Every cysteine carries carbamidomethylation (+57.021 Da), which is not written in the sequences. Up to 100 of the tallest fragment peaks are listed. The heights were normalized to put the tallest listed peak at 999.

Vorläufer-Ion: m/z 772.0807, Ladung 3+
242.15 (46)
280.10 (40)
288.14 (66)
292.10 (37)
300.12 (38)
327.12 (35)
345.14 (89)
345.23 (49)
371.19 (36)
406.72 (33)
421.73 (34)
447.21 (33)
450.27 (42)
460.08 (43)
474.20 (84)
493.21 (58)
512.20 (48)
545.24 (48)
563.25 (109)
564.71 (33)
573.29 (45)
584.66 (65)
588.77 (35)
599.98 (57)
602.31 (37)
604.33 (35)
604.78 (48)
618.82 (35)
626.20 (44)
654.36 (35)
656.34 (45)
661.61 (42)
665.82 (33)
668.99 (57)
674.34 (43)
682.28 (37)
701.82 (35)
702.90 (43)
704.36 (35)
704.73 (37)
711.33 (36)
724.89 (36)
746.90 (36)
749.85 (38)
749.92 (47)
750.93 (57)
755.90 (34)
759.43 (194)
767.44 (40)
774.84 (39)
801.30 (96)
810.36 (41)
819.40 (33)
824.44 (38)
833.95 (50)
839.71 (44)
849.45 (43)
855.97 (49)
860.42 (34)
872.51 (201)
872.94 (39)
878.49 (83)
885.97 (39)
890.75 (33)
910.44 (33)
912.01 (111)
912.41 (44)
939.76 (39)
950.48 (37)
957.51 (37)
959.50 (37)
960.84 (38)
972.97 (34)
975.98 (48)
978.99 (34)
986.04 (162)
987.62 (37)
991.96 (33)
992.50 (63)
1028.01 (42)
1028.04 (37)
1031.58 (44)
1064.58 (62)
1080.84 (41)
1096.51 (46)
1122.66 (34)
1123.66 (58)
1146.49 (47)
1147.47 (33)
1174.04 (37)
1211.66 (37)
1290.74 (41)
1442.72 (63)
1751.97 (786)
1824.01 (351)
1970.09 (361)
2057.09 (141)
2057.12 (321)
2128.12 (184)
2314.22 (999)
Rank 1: DAASFAPLHNPAHLIGIEEALK
Match confidence: confident, 99%
PTMs: none; Chemical formula: C105H164N28O31; Species: Escherichia coli; Observed mass: 2313.220 Da
Marked peaks: b4 = 345.14, b5-H2O = 474.20, b6-H2O = 545.24, b6 = 563.25, y13^2 = 702.90, y7 = 759.43, y8 = 872.51, b9 = 910.44, y17^2 = 912.01, b19^2 = 992.50, b20^2 = 1028.01, y20^2 = 1064.58, y10 = 1122.66, y12 = 1290.74, b14 = 1442.72, y16 = 1751.97, y18 = 1970.09, y19 = 2057.12, p = 2314.22

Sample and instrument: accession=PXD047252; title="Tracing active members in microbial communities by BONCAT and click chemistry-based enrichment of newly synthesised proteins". Species listed for the study: Saccharomyces cerevisiae and Escherichia coli str. K-12 substr. W3110. The study develops a workflow to enrich newly synthesised proteins labelled by BONCAT (azidohomoalanine) using click chemistry and streptavidin affinity capture for metaproteomics. It was tested on a mixture of AHA-labelled E. coli shifted from glucose to lactose and unlabelled yeast. It was then applied to a laboratory biogas reactor community shifted from glucose to ethanol. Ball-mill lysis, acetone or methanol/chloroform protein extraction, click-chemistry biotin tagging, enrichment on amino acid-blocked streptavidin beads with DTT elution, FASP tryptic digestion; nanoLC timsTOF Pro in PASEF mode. Sample conditions: extract: newly synthesised protein eluate (amino acid-blocked streptavidin beads). Digestion enzyme: trypsin. Instrument used: Bruker Daltonics timsTOF series.